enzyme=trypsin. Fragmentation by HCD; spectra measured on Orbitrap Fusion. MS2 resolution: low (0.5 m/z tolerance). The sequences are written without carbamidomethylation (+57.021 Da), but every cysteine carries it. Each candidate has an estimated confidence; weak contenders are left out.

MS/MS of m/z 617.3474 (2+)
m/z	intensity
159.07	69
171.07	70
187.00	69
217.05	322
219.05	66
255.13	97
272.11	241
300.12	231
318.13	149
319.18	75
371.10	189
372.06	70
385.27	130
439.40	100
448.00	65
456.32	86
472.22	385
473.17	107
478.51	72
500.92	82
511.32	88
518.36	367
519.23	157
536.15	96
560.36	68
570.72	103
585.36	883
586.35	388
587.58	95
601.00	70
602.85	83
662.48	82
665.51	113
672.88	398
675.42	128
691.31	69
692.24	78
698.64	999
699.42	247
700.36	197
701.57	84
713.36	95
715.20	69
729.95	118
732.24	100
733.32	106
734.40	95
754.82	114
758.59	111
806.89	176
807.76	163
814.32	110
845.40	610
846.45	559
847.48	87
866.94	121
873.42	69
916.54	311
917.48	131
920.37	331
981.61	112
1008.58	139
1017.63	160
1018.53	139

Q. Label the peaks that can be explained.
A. b2 at 217.05, y2-NH3 at 255.13, y2 at 272.11, b3-H2O at 300.12, b3 at 318.13, b4-H2O at 371.10, y3 at 385.27, y4 at 472.22, y4 13C at 473.17, b5 at 536.15, y5 at 585.36, y5 13C at 586.35, y6 at 698.64, y7 at 845.40, y8 at 916.54, y8 13C at 917.48, y9 at 1017.63

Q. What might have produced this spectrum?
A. TDTAFILSIPR
Match confidence: confident, 99%
Runners-up: none found

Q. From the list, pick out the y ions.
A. y2, y3, y4, y5, y6, y7, y8 and y9.

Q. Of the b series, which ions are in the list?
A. b2, b3 and b5.